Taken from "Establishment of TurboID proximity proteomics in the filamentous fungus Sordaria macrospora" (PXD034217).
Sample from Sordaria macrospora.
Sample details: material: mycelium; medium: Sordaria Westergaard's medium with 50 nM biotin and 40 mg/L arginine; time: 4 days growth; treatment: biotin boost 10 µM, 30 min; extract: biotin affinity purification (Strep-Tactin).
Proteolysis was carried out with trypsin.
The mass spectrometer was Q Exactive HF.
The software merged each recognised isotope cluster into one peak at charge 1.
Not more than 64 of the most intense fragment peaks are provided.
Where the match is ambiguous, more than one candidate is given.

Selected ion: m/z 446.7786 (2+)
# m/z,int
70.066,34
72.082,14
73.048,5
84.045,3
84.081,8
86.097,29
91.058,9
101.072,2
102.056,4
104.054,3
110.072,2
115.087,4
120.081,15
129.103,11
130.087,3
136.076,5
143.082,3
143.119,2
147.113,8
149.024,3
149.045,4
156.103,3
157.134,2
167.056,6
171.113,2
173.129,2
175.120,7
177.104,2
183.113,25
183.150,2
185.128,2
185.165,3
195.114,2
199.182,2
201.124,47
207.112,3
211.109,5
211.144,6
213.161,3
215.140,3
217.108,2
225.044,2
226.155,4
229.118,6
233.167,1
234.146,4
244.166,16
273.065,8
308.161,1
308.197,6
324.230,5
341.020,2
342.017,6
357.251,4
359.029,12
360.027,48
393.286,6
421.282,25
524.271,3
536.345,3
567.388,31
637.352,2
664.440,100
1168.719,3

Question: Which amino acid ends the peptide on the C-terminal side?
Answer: It is lysine (K).

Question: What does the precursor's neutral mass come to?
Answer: The expression (m/z − 1.00728) × 2 evaluates to 891.543 Da.

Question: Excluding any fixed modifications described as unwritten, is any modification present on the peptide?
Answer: No modifications to list.

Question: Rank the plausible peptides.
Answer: EVPPLLPK
Confidence: 0.99

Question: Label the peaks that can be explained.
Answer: 70.066 (immonium P) | 72.082 (immonium V) | 84.045 (immonium E-H2O) | 84.081 (immonium K-NH3) | 86.097 (immonium L/I) | 102.056 (a1) | 129.103 (y1-H2O) | 130.087 (y1-NH3) | 147.113 (y1) | 183.150 (int PL-CO) | 195.114 (int PP) | 201.124 (a2) | 211.109 (b2-H2O) | 211.144 (int PL) | 226.155 (y2-H2O) | 229.118 (b2) | 244.166 (y2) | 308.161 (b3-H2O) | 308.197 (int PPL) | 324.230 (int PLL) | 357.251 (y3) | 421.282 (int PPLL) | 567.388 (y5) | 664.440 (y6)

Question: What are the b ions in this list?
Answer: b2.

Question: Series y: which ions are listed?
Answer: y1, y2, y3, y5 and y6.

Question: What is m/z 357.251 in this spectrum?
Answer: Peak at m/z 357.251, assigned y3: the last 3 residues (LPK), charge 1+.